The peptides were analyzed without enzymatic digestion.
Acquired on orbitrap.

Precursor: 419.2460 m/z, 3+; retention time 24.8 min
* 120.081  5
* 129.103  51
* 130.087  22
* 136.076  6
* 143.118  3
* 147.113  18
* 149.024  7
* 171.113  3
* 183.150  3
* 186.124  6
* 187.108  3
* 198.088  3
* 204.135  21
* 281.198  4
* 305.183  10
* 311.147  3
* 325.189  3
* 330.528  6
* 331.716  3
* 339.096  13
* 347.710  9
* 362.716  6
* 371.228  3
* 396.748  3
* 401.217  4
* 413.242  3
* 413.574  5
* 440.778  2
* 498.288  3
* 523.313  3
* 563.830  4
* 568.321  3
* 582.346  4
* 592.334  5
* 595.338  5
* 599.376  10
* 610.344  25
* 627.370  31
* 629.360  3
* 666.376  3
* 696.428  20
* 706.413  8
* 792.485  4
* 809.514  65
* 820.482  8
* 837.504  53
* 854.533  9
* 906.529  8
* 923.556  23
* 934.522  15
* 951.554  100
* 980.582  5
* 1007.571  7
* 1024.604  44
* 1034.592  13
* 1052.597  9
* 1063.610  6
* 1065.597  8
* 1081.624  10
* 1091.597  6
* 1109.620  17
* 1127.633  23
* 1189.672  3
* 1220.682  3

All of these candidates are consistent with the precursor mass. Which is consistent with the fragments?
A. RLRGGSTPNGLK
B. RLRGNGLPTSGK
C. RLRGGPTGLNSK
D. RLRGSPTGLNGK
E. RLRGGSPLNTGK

Choice E, RLRGGSPLNTGK.

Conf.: confident
Ion assignments: 147.113 is y1 | 204.135 is y2 | 305.183 is y3 | 629.360 is y6 | 627.370 is b6 | 362.716 is b7^2 | 837.504 is b8 | 951.554 is b9 | 1052.597 is b10 | 1109.620 is b11 | 129.103 is y1-H2O | 130.087 is y1-NH3 | 186.124 is y2-H2O | 187.108 is y2-NH3 | 401.217 is y4-H2O | 1081.624 is y11-H2O | 523.313 is b5-NH3 | 610.344 is b6-NH3 | 706.413 is b7-H2O | 820.482 is b8-NH3 | 934.522 is b9-NH3 | 1034.592 is b10-H2O | 599.376 is a6 | 809.514 is a8 | 923.556 is a9 | 1024.604 is a10 | 413.242 is precursor-H2O^3 | 413.574 is precursor-NH3^3 | 325.189 is PLN internal